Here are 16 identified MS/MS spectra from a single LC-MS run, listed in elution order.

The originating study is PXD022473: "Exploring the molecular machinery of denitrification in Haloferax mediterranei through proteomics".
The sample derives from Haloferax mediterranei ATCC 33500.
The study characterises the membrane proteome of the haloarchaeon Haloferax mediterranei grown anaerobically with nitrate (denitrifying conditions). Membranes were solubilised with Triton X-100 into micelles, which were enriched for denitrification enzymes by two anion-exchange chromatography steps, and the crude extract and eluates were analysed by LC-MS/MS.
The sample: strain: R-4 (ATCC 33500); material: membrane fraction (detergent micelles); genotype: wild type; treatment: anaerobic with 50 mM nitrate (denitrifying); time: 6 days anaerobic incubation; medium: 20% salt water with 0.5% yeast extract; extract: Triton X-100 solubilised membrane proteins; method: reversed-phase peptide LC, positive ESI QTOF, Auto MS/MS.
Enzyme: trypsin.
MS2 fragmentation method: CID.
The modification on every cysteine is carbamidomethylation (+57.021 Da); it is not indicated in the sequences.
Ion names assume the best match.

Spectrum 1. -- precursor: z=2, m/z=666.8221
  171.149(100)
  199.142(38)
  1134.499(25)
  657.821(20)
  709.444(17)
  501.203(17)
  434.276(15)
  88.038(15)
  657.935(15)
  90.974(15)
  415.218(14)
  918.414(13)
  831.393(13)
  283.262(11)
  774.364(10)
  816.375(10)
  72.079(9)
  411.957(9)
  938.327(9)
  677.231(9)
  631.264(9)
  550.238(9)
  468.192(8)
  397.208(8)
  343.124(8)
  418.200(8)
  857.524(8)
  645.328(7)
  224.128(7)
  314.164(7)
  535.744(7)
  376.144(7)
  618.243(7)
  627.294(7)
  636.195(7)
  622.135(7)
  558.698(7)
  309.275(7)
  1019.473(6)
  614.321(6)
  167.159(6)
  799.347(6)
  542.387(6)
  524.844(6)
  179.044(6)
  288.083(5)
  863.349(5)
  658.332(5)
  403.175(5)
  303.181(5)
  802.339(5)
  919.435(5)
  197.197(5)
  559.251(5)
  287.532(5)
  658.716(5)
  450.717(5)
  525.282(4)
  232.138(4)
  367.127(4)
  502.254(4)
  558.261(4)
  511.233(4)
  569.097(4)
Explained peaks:
y_2 +GR: 232.138
y_3 +A: 303.181
y_4 +D: 418.200
y_6 +QV: 645.328
y_7 +E: 774.364
y_8 +G: 831.393
y_9 +S: 918.414
y_10 +T: 1019.473
y_11 +D: 1134.499
b_2 +VV: 199.142
b_4 +DT: 415.218
b_5 +S: 502.254
b_8 +GEQ: 816.375
y_6-H2O^2: 314.164
y_9-H2O^2: 450.717
y_11-NH3^2: 559.251
b_4-H2O: 397.208
b_8-NH3: 799.347
a_2: 171.149
parent-H2O^2: 657.821
immonium V: 72.079
immonium D: 88.038
Possible peptides:
  VVDTSGEQVDAGR [very high, 99%]

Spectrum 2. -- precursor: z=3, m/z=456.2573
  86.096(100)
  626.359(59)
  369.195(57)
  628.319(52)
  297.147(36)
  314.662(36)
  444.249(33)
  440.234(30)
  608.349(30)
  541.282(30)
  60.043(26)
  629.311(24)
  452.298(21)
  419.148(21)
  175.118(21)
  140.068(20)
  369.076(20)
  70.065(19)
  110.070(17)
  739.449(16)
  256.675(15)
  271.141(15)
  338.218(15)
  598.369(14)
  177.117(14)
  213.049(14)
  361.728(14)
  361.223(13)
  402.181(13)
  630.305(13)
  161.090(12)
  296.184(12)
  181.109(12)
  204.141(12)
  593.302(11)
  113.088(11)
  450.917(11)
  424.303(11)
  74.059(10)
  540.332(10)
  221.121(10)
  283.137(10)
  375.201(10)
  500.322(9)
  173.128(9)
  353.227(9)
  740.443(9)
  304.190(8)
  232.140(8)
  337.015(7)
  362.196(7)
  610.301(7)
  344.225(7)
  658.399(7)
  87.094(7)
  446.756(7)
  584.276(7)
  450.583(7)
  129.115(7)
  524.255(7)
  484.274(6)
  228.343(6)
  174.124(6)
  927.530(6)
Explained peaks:
y_1 +R: 175.118
y_2 +G: 232.140
y_3 +H: 369.195
y_4 +A: 440.234
y_5 +T: 541.282
y_5^2: 271.141
y_6 +S: 628.319
y_6^2: 314.662
b_3 +RVP: 353.227
b_3^2: 177.117
b_4 +V: 452.298
b_6 +SS: 626.359
b_7 +L: 739.449
b_9 +ST: 927.530
y_5-NH3: 524.255
y_6-H2O: 610.301
y_7-H2O^2: 362.196
b_6-H2O: 608.349
b_7-H2O^2: 361.223
a_1: 129.115
a_4: 424.303
a_6: 598.369
parent-NH3^3: 450.583
internal PVSSL: 484.274
immonium S: 60.043
immonium P: 70.065
immonium T: 74.059
immonium L/I: 86.096
immonium H: 110.070
parent-NH3^3 iso1: 450.917
Possible peptides:
  RVPVSSLSTAHGR [very high, 99%]

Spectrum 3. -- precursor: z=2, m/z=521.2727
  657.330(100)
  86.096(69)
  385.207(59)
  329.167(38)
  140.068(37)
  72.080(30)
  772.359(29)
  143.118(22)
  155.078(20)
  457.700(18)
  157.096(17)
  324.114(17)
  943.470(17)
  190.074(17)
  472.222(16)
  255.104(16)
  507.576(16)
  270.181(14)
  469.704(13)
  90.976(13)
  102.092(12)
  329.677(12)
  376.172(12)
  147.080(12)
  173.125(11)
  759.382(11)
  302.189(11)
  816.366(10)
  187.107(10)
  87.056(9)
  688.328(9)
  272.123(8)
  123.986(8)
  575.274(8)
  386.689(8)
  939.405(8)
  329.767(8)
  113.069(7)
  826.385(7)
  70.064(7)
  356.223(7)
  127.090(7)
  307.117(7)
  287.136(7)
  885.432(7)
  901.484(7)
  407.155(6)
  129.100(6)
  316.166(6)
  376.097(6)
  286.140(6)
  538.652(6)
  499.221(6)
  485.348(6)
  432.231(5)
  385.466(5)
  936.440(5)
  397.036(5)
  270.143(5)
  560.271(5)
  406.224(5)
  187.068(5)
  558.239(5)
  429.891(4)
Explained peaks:
y_5: 560.271
y_6 +P: 657.330
y_6^2: 329.167
y_7 +D: 772.359
y_7^2: 386.689
y_8 +L: 885.432
b_2 +VG: 157.096
b_3 +L: 270.181
b_4 +D: 385.207
internal EAA: 272.123
internal GLD: 286.140
immonium P: 70.064
immonium V: 72.080
immonium L/I: 86.096
immonium N: 87.056
Possible peptides:
  VGLDPEAANR [high, 90%]

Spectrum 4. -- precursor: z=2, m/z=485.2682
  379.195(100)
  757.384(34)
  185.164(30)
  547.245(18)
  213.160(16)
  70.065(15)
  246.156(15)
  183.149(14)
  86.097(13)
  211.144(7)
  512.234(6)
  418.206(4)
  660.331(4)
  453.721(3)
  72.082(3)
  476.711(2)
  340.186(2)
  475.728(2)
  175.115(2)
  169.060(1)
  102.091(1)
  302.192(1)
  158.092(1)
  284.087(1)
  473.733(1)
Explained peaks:
y_2 +AR: 246.156
y_4 +GD: 418.206
y_5 +E: 547.245
y_6 +I: 660.331
y_7 +P: 757.384
y_7^2: 379.195
b_2 +IV: 213.160
y_1-NH3: 158.092
a_2: 185.164
internal PI-CO: 183.149
internal PI: 211.144
internal PIE: 340.186
internal PIEGD: 512.234
immonium P: 70.065
immonium V: 72.082
immonium L/I: 86.097
Possible peptides:
  IVPIEGDAR [high, 90%]

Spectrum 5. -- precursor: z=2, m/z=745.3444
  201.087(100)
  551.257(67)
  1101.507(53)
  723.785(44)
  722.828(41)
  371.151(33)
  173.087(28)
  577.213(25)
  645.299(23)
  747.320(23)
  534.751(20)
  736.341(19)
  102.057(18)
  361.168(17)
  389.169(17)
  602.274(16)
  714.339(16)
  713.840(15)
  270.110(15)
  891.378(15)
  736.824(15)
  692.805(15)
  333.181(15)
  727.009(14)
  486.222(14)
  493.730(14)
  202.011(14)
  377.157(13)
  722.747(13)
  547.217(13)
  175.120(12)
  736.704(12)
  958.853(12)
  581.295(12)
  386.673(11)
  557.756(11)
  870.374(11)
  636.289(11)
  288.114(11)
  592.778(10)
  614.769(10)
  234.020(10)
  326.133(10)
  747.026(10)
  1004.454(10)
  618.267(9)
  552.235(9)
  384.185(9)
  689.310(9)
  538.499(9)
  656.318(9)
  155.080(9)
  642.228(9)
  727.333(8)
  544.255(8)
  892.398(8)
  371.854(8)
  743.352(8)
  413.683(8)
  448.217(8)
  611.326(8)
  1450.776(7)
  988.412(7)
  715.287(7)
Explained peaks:
y_1 +R: 175.120
y_5: 577.213
y_7 +GI: 747.320
y_9 +GS: 891.378
y_10 +L: 1004.454
y_11 +P: 1101.507
y_11^2: 551.257
y_13^2 +ST: 645.299
b_2 +AE: 201.087
b_3 +S: 288.114
b_4 +T: 389.169
b_5 +P: 486.222
b_7 +LG: 656.318
b_8 +S: 743.352
y_10-H2O^2: 493.730
y_12-H2O^2: 592.778
y_13-H2O^2: 636.289
b_3-H2O: 270.110
b_4-H2O: 371.151
b_6-H2O: 581.295
a_4: 361.168
parent-H2O^2: 736.341
parent-NH3^2: 736.824
Possible peptides:
  AESTPLGSGIDDDGR [very high, 99%]

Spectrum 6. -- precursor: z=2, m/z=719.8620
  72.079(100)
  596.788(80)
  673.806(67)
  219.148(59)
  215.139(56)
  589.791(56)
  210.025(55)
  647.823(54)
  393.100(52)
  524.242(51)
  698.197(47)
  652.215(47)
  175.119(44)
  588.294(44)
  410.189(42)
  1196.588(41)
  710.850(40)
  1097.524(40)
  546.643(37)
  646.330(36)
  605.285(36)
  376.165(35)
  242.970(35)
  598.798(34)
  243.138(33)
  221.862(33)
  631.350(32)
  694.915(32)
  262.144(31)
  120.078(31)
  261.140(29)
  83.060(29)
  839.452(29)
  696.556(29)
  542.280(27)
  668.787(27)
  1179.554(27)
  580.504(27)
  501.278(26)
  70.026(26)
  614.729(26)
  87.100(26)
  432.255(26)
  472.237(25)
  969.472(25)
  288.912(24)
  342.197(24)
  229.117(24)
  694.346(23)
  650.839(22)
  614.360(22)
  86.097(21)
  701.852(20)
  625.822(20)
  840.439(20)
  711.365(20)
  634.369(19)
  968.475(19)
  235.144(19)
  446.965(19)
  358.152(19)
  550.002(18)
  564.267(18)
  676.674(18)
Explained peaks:
y_2 +IE: 261.140
y_3 +D: 376.165
y_5 +RV: 631.350
y_7 +AH: 839.452
y_8 +E: 968.475
y_9 +E: 1097.524
y_10 +V: 1196.588
y_10^2: 598.798
b_2 +LE: 243.138
b_3 +V: 342.197
b_10^2: 589.791
b_11^2 +I: 646.330
y_10-NH3: 1179.554
a_2: 215.139
parent-H2O^2: 710.850
immonium V: 72.079
immonium L/I: 86.097
Possible peptides:
  LEVEEAHRVDIE [very high, 99%]

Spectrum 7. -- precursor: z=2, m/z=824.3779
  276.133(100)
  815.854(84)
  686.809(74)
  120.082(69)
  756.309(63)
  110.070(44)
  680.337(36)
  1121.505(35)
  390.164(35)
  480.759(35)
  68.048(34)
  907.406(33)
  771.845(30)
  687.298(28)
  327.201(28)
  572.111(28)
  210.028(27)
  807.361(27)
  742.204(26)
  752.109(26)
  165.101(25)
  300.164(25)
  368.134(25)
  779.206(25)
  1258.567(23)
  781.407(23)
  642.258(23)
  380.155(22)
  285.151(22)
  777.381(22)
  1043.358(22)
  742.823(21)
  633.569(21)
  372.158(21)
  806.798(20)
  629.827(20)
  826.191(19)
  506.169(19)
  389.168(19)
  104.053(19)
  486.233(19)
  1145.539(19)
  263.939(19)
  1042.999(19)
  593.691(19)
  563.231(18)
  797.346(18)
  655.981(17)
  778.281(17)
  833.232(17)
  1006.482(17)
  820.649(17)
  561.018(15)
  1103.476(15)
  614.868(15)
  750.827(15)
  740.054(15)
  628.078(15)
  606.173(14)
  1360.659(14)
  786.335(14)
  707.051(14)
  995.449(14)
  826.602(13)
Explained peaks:
y_8: 907.406
y_9 +V: 1006.482
y_10 +D: 1121.505
y_11 +H: 1258.567
y_12^2 +N: 686.809
y_13^2 +Q: 750.827
b_2 +FQ: 276.133
b_5 +NHD: 642.258
y_3-NH3: 300.164
y_10-H2O: 1103.476
parent-NH3^2: 815.854
immonium M: 104.053
immonium H: 110.070
immonium F: 120.082
Possible peptides:
  FQNHDVMECVAAAR [high, 90%]

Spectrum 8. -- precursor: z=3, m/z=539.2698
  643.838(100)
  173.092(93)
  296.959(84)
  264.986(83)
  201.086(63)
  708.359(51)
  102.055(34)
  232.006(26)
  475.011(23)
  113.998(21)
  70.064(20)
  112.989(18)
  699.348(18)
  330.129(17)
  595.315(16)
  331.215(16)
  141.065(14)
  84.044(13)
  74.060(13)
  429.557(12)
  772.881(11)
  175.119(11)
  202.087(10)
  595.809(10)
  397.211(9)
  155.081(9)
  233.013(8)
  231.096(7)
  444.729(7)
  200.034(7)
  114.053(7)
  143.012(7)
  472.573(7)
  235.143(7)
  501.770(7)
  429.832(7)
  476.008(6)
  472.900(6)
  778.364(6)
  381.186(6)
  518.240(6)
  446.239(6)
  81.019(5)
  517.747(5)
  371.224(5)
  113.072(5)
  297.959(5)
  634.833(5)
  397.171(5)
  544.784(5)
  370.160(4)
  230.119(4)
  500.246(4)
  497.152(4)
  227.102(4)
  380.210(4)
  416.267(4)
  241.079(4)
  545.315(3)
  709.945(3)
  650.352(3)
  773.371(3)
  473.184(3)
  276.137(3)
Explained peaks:
y_1 +R: 175.119
y_2 +R: 331.215
y_3 +D: 446.239
y_6^2 +EIA: 380.210
y_7^2 +E: 444.729
y_9^2 +SL: 544.784
y_10^2 +T: 595.315
y_11^2 +P: 643.838
y_12^2 +E: 708.359
y_12^3: 472.573
y_13^2 +E: 772.881
b_2 +AE: 201.086
b_3 +E: 330.129
y_11-H2O^2: 634.833
y_12-H2O^2: 699.348
a_2: 173.092
internal EP: 227.102
immonium P: 70.064
immonium T: 74.060
immonium E-H2O: 84.044
immonium E: 102.055
b_2 iso1: 202.087
Possible peptides:
  AEEPTSLEEIADRR [very high, 99%]

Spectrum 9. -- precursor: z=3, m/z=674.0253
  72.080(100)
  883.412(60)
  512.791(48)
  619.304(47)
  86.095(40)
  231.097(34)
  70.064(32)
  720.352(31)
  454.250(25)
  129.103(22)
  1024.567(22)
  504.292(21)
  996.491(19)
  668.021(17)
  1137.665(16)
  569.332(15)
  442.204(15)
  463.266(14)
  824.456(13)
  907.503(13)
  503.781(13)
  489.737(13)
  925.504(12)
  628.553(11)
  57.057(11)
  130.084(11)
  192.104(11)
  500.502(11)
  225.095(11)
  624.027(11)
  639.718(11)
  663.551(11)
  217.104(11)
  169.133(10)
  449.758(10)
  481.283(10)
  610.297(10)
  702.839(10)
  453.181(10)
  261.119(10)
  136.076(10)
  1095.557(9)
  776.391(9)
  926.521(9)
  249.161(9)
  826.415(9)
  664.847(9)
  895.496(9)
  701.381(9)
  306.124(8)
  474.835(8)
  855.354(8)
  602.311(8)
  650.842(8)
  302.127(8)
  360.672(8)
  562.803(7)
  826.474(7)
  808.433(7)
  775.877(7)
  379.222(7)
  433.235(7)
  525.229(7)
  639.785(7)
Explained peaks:
y_4: 433.235
y_6 +GE: 619.304
y_7 +T: 720.352
y_8 +Y: 883.412
y_8^2: 442.204
y_9 +I: 996.491
y_10 +V: 1095.557
y_17^2: 895.496
b_2 +TE: 231.097
b_8: 824.456
b_9 +T: 925.504
b_9^2: 463.266
b_10 +V: 1024.567
b_10^2: 512.791
b_11 +I: 1137.665
b_11^2: 569.332
b_13^2 +YT: 701.381
y_1-H2O: 129.103
y_1-NH3: 130.084
b_9-H2O: 907.503
b_9-H2O^2: 454.250
b_10-H2O^2: 503.781
parent-H2O^3: 668.021
immonium P: 70.064
immonium V: 72.080
immonium L/I: 86.095
immonium Y: 136.076
Possible peptides:
  TEAGRLPVTVIYTGEGQTK [high, 90%]

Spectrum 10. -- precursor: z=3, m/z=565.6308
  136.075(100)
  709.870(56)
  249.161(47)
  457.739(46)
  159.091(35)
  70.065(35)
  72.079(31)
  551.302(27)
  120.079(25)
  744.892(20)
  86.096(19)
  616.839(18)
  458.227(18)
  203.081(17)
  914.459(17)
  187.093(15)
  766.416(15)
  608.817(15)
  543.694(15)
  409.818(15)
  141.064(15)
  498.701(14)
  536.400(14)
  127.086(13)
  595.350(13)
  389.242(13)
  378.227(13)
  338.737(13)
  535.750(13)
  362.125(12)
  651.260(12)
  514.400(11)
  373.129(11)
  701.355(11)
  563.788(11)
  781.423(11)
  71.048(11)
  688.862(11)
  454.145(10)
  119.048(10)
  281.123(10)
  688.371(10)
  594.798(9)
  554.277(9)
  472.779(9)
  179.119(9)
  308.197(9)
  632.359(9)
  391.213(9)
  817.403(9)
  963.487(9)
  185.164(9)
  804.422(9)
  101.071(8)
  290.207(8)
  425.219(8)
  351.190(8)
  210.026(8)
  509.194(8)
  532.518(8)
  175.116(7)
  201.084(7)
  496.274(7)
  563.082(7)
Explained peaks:
y_7: 817.403
y_8 +P: 914.459
y_8^2: 457.739
b_3 +LPP: 308.197
b_6 +ISS: 595.350
b_7 +W: 781.423
immonium P: 70.065
immonium V: 72.079
immonium L/I: 86.096
immonium W: 159.091
Possible peptides:
  LPPISSWPDNVNLDK [high, 90%]

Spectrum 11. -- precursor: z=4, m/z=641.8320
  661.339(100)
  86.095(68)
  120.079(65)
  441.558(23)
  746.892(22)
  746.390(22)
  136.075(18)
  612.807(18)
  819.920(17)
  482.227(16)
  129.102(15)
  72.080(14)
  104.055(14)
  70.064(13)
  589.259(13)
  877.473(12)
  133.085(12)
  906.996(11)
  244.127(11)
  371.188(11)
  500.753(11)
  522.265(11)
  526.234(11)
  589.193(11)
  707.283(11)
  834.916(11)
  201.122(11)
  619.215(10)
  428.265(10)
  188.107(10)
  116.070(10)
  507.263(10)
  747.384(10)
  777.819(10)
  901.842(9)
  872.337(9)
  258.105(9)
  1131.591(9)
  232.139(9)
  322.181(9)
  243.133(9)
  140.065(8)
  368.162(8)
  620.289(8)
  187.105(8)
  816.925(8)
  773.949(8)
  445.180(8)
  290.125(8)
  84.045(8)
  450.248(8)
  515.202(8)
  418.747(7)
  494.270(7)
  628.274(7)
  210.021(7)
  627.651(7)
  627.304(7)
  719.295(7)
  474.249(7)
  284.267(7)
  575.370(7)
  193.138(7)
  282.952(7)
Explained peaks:
y_2 +GR: 232.139
y_8^2: 474.249
y_10^2 +YN: 612.807
y_11^2 +P: 661.339
y_13^2 +GI: 746.390
y_14^2 +F: 819.920
y_9-H2O^2: 522.265
a_2: 187.105
internal DK: 244.127
immonium P: 70.064
immonium V: 72.080
immonium E-H2O: 84.045
immonium L/I: 86.095
immonium F: 120.079
immonium Y: 136.075
y_13^2 iso1: 746.892
Possible peptides:
  VDKPQSGTLFGIPYNFERPSVGR [high, 90%]

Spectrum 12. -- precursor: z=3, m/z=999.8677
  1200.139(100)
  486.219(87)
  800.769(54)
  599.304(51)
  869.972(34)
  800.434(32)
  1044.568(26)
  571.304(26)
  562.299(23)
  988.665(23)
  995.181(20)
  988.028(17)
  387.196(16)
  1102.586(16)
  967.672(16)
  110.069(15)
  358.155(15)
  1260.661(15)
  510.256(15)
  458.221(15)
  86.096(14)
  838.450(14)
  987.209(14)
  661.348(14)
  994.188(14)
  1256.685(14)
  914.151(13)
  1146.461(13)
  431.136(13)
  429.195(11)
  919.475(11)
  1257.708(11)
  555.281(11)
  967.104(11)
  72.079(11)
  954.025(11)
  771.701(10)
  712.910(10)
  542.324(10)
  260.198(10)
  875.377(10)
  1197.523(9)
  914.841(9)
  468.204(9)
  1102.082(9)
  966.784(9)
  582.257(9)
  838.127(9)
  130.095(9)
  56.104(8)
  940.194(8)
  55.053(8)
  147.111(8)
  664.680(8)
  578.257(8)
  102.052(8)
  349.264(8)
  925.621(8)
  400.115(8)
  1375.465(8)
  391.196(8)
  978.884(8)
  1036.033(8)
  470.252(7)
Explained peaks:
y_1 +K: 147.111
y_13^2: 712.910
y_16^2 +PGC: 869.972
y_18^2 +HV: 988.028
y_19^2 +I: 1044.568
y_20^2 +D: 1102.082
y_22^2 +PV: 1200.139
y_23^2 +I: 1256.685
b_5: 486.219
b_6 +I: 599.304
b_5-H2O: 468.204
a_5: 458.221
a_6: 571.304
parent-NH3^3: 994.188
internal AEEV: 429.195
internal PVDIH: 562.299
immonium V: 72.079
immonium L/I: 86.096
immonium H: 110.069
y_20^2 iso1: 1102.586
Possible peptides:
  GAEEVIPVDIHVPGCPPRPEALIYGIAK [high, 90%]

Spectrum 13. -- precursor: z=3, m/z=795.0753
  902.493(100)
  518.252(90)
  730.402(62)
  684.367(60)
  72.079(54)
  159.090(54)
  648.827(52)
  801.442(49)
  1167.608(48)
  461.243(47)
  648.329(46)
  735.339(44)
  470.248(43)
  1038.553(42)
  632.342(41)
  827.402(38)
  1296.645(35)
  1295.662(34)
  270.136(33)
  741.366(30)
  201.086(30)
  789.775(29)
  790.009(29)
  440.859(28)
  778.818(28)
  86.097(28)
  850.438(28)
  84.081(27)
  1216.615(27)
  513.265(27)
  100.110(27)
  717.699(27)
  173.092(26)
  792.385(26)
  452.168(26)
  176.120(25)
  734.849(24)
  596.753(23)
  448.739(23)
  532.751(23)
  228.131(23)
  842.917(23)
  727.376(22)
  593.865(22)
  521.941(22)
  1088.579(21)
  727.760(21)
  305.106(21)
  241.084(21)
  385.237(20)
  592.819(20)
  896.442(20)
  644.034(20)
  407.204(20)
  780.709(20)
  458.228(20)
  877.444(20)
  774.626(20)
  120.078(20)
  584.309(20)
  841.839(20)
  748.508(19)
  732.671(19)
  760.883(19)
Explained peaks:
y_4: 518.252
y_6 +VL: 730.402
y_7 +A: 801.442
y_8 +T: 902.493
y_9 +W: 1088.579
y_10 +Q: 1216.615
y_15^2: 850.438
b_6: 684.367
b_9^2 +PGT: 470.248
b_10 +V: 1038.553
b_11 +E: 1167.608
b_11^2: 584.309
b_12 +Q: 1295.662
b_12^2: 648.329
b_13^2 +W: 741.366
b_15^2 +TA: 827.402
b_9-H2O^2: 461.243
internal TA: 173.092
immonium V: 72.079
immonium L/I: 86.097
immonium W: 159.090
b_12^2 iso1: 648.827
Possible peptides:
  LGRDELPGTVEQWTAVLDEVR [high, 90%]

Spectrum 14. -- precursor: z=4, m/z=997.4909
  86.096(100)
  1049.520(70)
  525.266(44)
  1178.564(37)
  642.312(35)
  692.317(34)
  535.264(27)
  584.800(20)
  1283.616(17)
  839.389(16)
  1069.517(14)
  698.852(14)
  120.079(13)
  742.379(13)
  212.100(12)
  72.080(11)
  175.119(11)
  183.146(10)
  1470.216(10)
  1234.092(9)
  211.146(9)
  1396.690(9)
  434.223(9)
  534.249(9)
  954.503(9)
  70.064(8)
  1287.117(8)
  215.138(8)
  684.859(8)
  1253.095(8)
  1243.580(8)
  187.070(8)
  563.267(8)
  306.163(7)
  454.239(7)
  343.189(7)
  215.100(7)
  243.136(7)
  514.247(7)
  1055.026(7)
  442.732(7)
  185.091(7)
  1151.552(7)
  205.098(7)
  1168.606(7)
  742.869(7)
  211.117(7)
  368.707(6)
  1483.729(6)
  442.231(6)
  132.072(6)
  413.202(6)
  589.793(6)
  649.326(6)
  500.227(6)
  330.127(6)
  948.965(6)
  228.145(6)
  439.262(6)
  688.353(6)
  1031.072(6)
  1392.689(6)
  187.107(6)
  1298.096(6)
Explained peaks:
y_1 +R: 175.119
y_4 +TEE: 534.249
y_6 +GT: 692.317
y_7 +F: 839.389
y_9 +PL: 1049.520
y_9^2: 525.266
y_10 +E: 1178.564
y_10^2: 589.793
y_12 +TI: 1392.689
b_2 +AR: 228.145
b_4 +PE: 454.239
b_9^2: 442.231
b_10 +A: 954.503
b_11 +D: 1069.517
b_11^2: 535.264
b_12 +V: 1168.606
b_12^2: 584.800
b_13 +D: 1283.616
b_13^2: 642.312
b_14 +I: 1396.690
b_14^2: 698.852
b_15 +S: 1483.729
b_15^2: 742.379
b_24^2: 1234.092
y_23-H2O^2: 1243.580
y_24-H2O^2: 1287.117
b_2-NH3: 211.117
b_12-NH3: 1151.552
internal SP: 185.091
internal EG: 187.070
internal DV-CO: 187.107
internal FG: 205.098
internal DV: 215.100
internal LT: 215.138
internal DVD: 330.127
internal DISP: 413.202
immonium P: 70.064
immonium V: 72.080
immonium L/I: 86.096
immonium F: 120.079
b_9^2 iso1: 442.732
Possible peptides:
  ARPEGLTSAADVDISPLSDVLDDEGATIEPLFGTTEER [high, 90%]

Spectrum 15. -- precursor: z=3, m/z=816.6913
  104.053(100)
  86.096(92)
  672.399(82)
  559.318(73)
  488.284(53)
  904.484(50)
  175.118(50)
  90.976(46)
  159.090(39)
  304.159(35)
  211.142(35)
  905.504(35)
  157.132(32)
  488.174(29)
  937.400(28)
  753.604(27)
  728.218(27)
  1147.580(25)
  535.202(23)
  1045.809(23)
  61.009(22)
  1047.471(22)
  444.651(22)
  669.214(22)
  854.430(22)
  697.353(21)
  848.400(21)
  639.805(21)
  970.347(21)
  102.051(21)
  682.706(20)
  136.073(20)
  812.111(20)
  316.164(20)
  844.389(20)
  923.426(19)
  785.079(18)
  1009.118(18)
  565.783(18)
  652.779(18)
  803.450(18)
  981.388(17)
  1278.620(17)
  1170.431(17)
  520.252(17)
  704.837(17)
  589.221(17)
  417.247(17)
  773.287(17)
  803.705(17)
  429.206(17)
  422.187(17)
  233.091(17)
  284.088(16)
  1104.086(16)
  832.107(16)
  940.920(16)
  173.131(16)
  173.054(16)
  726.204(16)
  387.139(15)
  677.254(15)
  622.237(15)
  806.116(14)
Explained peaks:
y_1 +R: 175.118
y_2 +E: 304.159
y_3 +L: 417.247
y_4 +A: 488.284
y_5 +A: 559.318
y_6 +L: 672.399
y_7 +M: 803.450
y_8 +T: 904.484
y_10 +NE: 1147.580
y_11 +M: 1278.620
y_11^2: 639.805
b_2 +GD: 173.054
b_4 +EW: 488.174
b_5 +T: 589.221
b_8 +M[+15.9949]YA: 970.347
b_10 +AE: 1170.431
y_10-NH3^2: 565.783
y_15-NH3^2: 848.400
b_3-H2O: 284.088
immonium L/I: 86.096
immonium M: 104.053
immonium Y: 136.073
immonium W: 159.090
Possible peptides:
  GDEWTM[+15.9949]YAAEMNETMLAALER [very high, 98%]

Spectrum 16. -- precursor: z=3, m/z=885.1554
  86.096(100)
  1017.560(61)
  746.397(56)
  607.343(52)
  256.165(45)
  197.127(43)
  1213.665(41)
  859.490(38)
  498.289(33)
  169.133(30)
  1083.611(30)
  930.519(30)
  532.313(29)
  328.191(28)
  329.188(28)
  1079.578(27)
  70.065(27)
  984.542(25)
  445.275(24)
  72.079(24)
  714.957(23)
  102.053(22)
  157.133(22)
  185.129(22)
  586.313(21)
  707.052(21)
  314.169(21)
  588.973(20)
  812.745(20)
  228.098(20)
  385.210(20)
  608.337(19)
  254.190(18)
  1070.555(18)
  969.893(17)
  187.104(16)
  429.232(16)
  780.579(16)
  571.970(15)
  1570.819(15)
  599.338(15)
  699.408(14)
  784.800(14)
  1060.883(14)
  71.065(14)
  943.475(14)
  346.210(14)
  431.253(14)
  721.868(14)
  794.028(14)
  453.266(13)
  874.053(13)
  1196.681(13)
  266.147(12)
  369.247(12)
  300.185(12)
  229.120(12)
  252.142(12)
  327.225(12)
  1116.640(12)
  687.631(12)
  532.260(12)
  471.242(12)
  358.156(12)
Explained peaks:
y_3 +QAK: 346.210
y_4 +V: 445.275
y_5 +S: 532.313
y_7 +DV: 746.397
y_8 +L: 859.490
y_9 +A: 930.519
y_10 +S: 1017.560
y_11 +V: 1116.640
y_12 +P: 1213.665
y_12^2: 607.343
y_15 +LDE: 1570.819
b_2 +AL: 185.129
b_3 +A: 256.165
b_4 +L: 369.247
b_5 +E: 498.289
b_9: 984.542
b_10 +V: 1083.611
b_11 +L: 1196.681
y_3-NH3: 329.188
a_2: 157.133
internal PV-CO: 169.133
internal PV: 197.127
internal ALE: 314.169
internal PEFIVL: 699.408
immonium P: 70.065
immonium V: 72.079
immonium L/I: 86.096
Possible peptides:
  ALALEPEFIVLDEPVSALDVSVQAK [high, 90%]